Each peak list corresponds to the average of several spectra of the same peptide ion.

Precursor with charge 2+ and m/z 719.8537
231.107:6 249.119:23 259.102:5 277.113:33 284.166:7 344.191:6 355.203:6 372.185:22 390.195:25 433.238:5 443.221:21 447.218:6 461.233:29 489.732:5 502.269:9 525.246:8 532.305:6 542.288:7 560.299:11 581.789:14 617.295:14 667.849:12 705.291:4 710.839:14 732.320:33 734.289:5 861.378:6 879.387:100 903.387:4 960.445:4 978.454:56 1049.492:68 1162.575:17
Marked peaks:
| m/z | ion |
|---|---|
| 284.166 | y2 +HK |
| 355.203 | y3 +A |
| 502.269 | y4 +F |
| 617.295 | y5 +D |
| 732.320 | y6 +D |
| 879.387 | y7 +F |
| 978.454 | y8 +V |
| 489.732 | y8++ |
| 1049.492 | y9 +A |
| 525.246 | y9++ |
| 1162.575 | y10 +I |
| 581.789 | y10++ |
| 277.113 | b2 +EF |
| 390.195 | b3 +I |
| 461.233 | b4 +A |
| 560.299 | b5 +V |
| 861.378 | y7-H2O |
| 960.445 | y8-H2O |
| 259.102 | b2-H2O |
| 372.185 | b3-H2O |
| 443.221 | b4-H2O |
| 542.288 | b5-H2O |
| 249.119 | a2 |
| 433.238 | a4 |
| 532.305 | a5 |
| 710.839 | p-H2O++ |
Match: EFIAVFDDFAHK
Estimated probability: 0.99
Share of listed intensity explained: 93%
Bond coverage: 9 of 11
Order not fixed by the main ion series: E1-F2, H11-K12

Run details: The sample was prepared from Zea mays. Fragment ions were generated by CID.